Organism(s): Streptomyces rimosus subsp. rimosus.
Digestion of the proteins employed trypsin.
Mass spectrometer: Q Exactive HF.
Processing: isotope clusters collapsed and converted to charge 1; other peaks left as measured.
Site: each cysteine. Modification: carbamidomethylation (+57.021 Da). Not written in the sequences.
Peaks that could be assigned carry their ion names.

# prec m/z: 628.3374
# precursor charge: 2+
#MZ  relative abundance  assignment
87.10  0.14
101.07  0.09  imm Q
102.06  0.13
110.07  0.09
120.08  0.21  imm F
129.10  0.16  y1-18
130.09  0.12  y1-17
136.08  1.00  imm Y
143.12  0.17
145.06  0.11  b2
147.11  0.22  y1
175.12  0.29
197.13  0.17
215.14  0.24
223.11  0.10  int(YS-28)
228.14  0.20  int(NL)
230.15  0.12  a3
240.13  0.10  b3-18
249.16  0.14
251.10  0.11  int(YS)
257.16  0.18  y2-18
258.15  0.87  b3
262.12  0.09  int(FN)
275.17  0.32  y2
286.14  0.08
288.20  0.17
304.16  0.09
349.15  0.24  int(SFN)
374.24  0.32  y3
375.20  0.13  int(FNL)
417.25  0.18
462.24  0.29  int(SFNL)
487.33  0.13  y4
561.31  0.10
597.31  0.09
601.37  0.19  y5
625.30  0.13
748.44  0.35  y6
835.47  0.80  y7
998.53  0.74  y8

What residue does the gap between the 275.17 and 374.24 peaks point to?
Between the peaks lies a gap of 99.07, matching valine (V), for which the residue mass is 99.07.

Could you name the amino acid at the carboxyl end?
K (lysine).

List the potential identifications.
SGIYSFNLVQK 0.99